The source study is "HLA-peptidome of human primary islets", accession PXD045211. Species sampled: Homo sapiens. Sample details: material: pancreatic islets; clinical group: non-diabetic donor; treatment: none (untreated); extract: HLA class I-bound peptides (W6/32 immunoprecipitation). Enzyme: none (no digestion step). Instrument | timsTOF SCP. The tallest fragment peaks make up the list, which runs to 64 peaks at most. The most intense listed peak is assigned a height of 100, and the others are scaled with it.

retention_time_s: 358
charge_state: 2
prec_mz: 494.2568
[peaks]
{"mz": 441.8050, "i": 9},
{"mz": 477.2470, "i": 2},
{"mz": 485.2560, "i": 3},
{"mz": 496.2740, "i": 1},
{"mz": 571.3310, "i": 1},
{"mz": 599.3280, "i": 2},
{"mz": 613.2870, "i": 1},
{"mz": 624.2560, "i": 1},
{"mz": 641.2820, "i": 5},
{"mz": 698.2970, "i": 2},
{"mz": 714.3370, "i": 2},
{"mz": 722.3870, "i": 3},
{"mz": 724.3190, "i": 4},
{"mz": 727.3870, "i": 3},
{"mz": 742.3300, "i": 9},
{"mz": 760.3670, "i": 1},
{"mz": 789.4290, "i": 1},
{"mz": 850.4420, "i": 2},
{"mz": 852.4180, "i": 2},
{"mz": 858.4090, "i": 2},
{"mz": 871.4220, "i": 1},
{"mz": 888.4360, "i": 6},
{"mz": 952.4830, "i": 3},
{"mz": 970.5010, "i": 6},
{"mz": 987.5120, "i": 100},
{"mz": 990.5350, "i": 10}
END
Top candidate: HQNGGFTKV
Confidence: 99%
Calculated mass: 986.4934 Da
Precursor error: +5.7 ppm
Intensity explained: 72%
Bonds covered: 4 of 8
Protein match: Protein wntless homolog (WLS, Q5T9L3)
Residues: 225-233
Measured neutral mass: 986.499 Da
Residues whose order the peaks leave open: N3-F6, K8-V9
Peak identities: parent-18^2 at 485.26, a6 at 613.29, b6-17 at 624.26, b6 at 641.28, a7 at 714.34, y7 at 722.39, b7-18 at 724.32, b7 at 742.33, y8 at 850.44, b8-18 at 852.42, parent at 987.51